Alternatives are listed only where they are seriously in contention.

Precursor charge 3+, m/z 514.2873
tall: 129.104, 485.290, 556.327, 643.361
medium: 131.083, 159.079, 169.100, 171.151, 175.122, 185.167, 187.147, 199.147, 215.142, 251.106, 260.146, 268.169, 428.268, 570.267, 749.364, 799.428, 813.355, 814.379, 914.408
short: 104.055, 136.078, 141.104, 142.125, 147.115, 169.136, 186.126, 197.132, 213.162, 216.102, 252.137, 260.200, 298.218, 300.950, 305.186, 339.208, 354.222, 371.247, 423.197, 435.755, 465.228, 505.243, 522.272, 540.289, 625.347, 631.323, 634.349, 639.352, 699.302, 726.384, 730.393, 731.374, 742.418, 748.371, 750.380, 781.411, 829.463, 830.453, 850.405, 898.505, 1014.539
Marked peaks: 104.055 [imm. M] | 131.083 [SA-CO internal] | 141.104 [PA-CO internal] | 159.079 [SA internal] | 169.100 [PA internal] | 169.136 [PV-CO internal] | 175.122 [y1] | 186.126 [y3^2+] | 197.132 [PV internal] | 216.102 [AGS internal] | 260.146 [b2] | 268.169 [PAV internal] | 339.208 [PAVA internal] | 354.222 [y3-NH3] | 371.247 [y3] | 428.268 [y4] | 485.290 [y5] | 556.327 [y6] | 625.347 [y7-H2O] | 643.361 [y7] | 781.411 [b9-H2O] | 799.428 [b9] | 1014.539 [y12]
Candidates, best first:
- MKPAVAGSGVSAGGPVR (confidence 0.98)
Modified residues: none
Elemental formula: C65H113N21O20S
Calculated monoisotopic mass: 1539.8191 Da
Intensity explained: 53%
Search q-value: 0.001

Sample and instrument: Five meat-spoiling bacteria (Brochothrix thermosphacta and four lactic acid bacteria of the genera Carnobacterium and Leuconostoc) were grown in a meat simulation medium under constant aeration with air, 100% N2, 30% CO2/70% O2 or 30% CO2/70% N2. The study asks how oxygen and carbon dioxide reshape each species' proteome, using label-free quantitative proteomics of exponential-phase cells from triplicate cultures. Recorded for this sample: material: bacterial cells; medium: meat simulation medium; time: exponential growth phase. Proteolysis: trypsin. Instrument and fragmentation method: Q Exactive HF-X, HCD.